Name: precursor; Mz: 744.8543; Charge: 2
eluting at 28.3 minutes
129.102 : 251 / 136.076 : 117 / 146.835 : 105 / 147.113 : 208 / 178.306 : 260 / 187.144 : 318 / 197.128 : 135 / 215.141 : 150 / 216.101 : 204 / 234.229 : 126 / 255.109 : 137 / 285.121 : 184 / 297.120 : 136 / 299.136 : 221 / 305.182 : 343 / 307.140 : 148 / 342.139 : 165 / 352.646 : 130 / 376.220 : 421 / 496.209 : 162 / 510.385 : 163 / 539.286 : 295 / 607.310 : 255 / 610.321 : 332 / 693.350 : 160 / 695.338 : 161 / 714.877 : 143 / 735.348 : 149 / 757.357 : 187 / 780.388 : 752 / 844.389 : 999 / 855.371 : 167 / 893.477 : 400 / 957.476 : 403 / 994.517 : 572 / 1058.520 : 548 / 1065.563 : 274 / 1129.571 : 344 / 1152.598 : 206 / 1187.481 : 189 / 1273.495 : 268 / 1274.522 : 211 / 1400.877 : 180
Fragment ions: 147.113 (y(1)); 305.182 (y(3)); 376.220 (y(4)); 539.286 (y(5)); 610.321 (y(6)); 757.357 (y(7)); 844.389 (y(8)); 957.476 (y(9)); 1058.520 (y(10)); 1129.571 (y(11)); 216.101 (b(3)); 129.102 (y(1)-H2O); 780.388 (y(8)-CH4SO); 893.477 (y(9)-CH4SO); 994.517 (y(10)-CH4SO); 1065.563 (y(11)-CH4SO); 1152.598 (y(12)-CH4SO); 255.109 (b(4)-H2O); 342.139 (b(5)-H2O); 187.144 (int. TL-CO); 197.128 (int. TL-H2O); 215.141 (int. TL); 136.076 (imm. Y)
Interpretation: AGSGSATLSM(ox)AYAGTK, confident
Elemental formula: C61H101N17O24S
Error: +1.0 ppm
Intensity explained: 69%
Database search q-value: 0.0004

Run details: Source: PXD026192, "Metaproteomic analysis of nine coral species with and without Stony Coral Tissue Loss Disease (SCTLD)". Conditions of this sample: organism: Pseudodiploria strigosa; material: coral nubbin (tissue with skeleton). Proteolysis was carried out with trypsin. Analysis was carried out on Orbitrap Fusion Lumos.